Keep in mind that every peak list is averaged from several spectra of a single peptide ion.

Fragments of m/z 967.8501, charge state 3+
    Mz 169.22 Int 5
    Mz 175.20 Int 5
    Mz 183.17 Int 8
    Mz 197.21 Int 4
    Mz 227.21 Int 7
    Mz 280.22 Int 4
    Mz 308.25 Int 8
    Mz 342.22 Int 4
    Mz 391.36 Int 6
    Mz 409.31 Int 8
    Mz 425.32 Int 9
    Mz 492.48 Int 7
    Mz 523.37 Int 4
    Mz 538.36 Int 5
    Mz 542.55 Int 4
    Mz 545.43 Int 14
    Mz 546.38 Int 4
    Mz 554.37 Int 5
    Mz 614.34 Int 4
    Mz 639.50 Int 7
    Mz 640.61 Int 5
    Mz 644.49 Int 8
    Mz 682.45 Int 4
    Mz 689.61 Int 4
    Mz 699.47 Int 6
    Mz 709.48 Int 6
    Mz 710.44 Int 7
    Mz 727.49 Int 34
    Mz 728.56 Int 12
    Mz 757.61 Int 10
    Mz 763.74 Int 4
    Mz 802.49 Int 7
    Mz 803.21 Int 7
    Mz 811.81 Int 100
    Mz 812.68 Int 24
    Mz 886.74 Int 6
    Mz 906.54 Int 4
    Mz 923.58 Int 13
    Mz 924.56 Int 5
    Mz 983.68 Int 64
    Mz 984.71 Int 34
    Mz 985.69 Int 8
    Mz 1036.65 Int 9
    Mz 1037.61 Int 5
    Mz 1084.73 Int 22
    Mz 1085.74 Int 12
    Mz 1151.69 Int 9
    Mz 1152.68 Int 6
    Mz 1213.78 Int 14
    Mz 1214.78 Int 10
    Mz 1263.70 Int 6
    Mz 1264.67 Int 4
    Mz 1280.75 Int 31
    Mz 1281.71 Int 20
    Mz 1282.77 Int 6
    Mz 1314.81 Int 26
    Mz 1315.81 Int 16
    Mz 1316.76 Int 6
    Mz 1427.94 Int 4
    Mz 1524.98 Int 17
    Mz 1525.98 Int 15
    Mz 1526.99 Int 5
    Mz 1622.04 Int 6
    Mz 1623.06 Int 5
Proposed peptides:
  LTGHNGFPVLDEPPITETPELVGLVTR (very high)
Modifications: none; Molecular formula: C131H209N33O41; Theoretical neutral mass: 2900.5284 Da; Explained intensity: 77%; Bond coverage: 18 of 26; Order not shown by the fragments: L1-H4, G6-F7, P8-V9, G23-T26
Fragment assignments:
y1: 175.20
b2-H2O: 197.21
b4-H2O: 391.36
b4: 409.31
y9++: 492.48
b5: 523.37
y5: 545.43
y5 isotope: 546.38
y6: 644.49
b13++: 689.61
a7: 699.47
b7-H2O: 709.48
b7-NH3: 710.44
b7: 727.49
b7 isotope: 728.56
y7: 757.61
y15++: 811.81
y8: 886.74
b9-NH3: 906.54
b9: 923.58
b9 isotope: 924.56
y9: 983.68
y9 isotope: 984.71
b10: 1036.65
b10 isotope: 1037.61
y10: 1084.73
y10 isotope: 1085.74
b11: 1151.69
y11: 1213.78
y11 isotope: 1214.78
b12-NH3: 1263.70
b12-NH3 isotope: 1264.67
b12: 1280.75
b12 isotope: 1281.71
y12: 1314.81
y13: 1427.94
y14: 1524.98
y14 isotope: 1525.98
y15: 1622.04
y15 isotope: 1623.06

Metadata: Organism of origin: Zea mays. Fragmentation: HCD. Low-resolution MS/MS; allow 0.5 m/z on fragment masses.